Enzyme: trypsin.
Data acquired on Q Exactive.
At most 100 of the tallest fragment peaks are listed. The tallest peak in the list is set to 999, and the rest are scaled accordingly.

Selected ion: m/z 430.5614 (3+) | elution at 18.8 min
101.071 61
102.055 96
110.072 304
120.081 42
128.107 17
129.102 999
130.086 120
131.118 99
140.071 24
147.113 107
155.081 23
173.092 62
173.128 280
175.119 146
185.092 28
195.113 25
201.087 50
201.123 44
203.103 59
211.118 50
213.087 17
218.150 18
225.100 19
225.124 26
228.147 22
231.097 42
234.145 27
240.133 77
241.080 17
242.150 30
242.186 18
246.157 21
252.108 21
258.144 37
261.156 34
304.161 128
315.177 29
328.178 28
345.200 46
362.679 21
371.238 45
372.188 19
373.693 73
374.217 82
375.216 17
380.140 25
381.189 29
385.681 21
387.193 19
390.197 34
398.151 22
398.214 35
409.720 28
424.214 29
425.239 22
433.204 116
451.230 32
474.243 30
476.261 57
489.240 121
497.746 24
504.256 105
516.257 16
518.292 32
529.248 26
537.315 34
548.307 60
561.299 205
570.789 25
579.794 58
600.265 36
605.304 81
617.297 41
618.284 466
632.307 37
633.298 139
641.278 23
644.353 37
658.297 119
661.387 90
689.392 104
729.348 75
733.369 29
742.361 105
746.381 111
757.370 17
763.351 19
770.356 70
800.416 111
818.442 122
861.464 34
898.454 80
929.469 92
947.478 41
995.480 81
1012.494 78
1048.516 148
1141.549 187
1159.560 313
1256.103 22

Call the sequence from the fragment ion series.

At charge 3+, a precursor m/z of 430.5614 gives a neutral mass of 1288.662 Da.

Starting from water plus a proton (19.018), the y series reads from the C-terminus:
y1 175.119: +156.101 = R
y2 304.161: +129.042 = E
y3 433.204: +129.043 = E
y4 561.299: +128.095 = K
y5 689.392: +128.093 = K
y6 818.442: +129.050 = E
y7 947.478: +129.036 = E
y8 1048.516: +101.038 = T
Between the last y ion and the whole peptide (MH+): 241.15 = a gap (could be L/I + Q, in either order)

These singly charged ions give only part of the sequence: (241.15 Da)TEEKKEER.

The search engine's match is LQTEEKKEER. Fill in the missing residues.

241.15 = LQ (calculated 241.143)
Calculated mass 1288.662 Da; observed 1288.662 Da.

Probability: 99%
Peak annotations:
ion	m/z
y1	175.119
y2	304.161
y3	433.204
y4	561.299
y5	689.392
y5^2	345.200
y6	818.442
y6^2	409.720
y7	947.478
y7^2	474.243
y8	1048.516
b2	242.150
y7-H2O	929.469
y8-NH3^2	516.257
y9-NH3	1159.560
y9-H2O^2	579.794
b2-NH3	225.124
Q immonium	101.071
E immonium	102.055